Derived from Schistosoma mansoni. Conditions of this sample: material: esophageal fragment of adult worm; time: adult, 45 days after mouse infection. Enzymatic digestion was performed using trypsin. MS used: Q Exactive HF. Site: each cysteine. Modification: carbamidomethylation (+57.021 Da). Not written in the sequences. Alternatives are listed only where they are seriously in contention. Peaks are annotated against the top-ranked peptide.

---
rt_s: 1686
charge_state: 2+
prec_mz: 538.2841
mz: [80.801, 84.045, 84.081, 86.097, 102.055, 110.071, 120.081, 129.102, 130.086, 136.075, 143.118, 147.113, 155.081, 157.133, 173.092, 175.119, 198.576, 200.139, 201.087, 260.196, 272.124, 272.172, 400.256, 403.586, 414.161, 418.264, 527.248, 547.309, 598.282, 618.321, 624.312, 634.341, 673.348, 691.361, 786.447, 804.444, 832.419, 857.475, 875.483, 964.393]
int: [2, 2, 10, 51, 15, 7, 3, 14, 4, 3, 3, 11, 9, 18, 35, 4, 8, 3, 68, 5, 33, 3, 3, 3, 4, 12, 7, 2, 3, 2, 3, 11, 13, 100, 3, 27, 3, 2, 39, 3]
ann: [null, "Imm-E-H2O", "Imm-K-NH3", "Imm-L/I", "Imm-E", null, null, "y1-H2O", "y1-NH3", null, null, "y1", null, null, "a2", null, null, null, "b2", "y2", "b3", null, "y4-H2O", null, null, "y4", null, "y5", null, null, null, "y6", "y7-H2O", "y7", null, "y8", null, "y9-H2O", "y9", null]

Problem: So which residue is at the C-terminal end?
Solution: K (lysine).

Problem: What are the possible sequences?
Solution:
* AEAIGSEGTIK (confidence 99%)